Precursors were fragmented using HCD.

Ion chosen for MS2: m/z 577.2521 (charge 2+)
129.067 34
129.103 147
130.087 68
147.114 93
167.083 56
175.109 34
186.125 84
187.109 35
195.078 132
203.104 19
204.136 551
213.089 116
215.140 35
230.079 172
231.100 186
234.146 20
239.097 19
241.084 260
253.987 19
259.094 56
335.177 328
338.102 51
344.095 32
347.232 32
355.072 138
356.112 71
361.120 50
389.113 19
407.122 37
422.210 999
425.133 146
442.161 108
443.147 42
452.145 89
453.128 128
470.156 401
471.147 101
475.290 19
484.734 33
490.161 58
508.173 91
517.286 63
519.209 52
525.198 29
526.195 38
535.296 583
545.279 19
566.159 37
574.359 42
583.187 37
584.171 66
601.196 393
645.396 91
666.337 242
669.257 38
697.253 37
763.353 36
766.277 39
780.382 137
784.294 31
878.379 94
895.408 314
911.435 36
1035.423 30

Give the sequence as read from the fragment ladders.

For precursor m/z 577.2521 and charge 2+: neutral mass 1152.490 Da.

y series, read from the C-terminus, starting from water plus a proton (19.018):
y1 147.114: +128.096 = K
y2 204.136: +57.022 = G
y3 335.177: +131.041 = M
y4 422.210: +87.033 = S
y5 535.296: +113.086 = L/I
y6 666.337: +131.041 = M
y7 780.382: +114.045 = N
y8 895.408: +115.026 = D
Whole peptide (MH+) minus the last y ion: 258.09 = a mass that would fit E + E

These steps get as far as <gap 258.09>DNMLSMGK, leaving the gaps open. I and L are not distinguished.

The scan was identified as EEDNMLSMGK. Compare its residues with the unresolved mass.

EE weighs 258.085, for the gap of 258.09.
Whole peptide: calculated 1152.479 Da, measured 1152.490.

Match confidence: 99%
Interpreted peaks: 129.103 y1-H2O, 130.087 y1-NH3, 147.114 y1, 186.125 y2-H2O, 187.109 y2-NH3, 204.136 y2, 230.079 DN internal, 231.100 a2, 241.084 b2-H2O, 259.094 b2, 335.177 y3, 356.112 b3-H2O, 361.120 DNM internal, 422.210 y4, 470.156 b4-H2O, 490.161 EDNM internal, 517.286 y5-H2O, 535.296 y5, 601.196 b5-H2O, 666.337 y6, 763.353 y7-NH3, 780.382 y7, 878.379 y8-NH3, 895.408 y8